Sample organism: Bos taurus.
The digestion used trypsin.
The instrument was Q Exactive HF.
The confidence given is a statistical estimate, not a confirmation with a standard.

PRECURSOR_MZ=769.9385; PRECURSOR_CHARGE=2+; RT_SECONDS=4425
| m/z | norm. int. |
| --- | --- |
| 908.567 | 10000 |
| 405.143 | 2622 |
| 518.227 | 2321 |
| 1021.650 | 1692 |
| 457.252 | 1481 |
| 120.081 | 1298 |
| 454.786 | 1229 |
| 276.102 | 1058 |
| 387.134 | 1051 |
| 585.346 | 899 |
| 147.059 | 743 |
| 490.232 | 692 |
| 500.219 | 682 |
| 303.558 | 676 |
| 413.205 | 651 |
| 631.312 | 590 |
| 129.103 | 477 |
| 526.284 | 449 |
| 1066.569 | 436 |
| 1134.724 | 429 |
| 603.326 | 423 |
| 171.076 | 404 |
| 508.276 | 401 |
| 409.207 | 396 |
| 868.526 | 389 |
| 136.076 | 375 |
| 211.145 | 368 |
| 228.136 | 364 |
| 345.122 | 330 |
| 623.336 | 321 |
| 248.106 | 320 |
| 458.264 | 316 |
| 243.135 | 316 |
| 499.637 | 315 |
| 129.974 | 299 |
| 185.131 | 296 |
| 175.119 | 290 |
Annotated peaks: [(908.567, "y8"), (405.143, "b3"), (518.227, "b4"), (1021.650, "y9"), (457.252, "y4"), (454.786, "y8²⁺"), (276.102, "b2"), (387.134, "b3-H2O"), (585.346, "y5"), (147.059, "a1"), (490.232, "a4"), (500.219, "b4-H2O"), (631.312, "b5"), (211.145, "int(LP)"), (248.106, "a2"), (243.135, "int(EL)"), (175.119, "y1")]
Rank 1: C(+71.04)TELLPLIKPQGR
Confidence: 99%
PTMs: propionamide on C1
Chemical formula: C68H119N19O19S
Theoretical neutral mass: 1537.8650 Da
Bond coverage: 7 of 12
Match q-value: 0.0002
Protein match: Carbonyl reductase [NADPH] 1 (CBR1, Q3SZD7)
Organism: Bos taurus
Observed mass: 1537.862 Da
Specificity: one end was not made by the enzyme
Order not fixed by the main ion series: C1-T2, P6-I8, P10-G12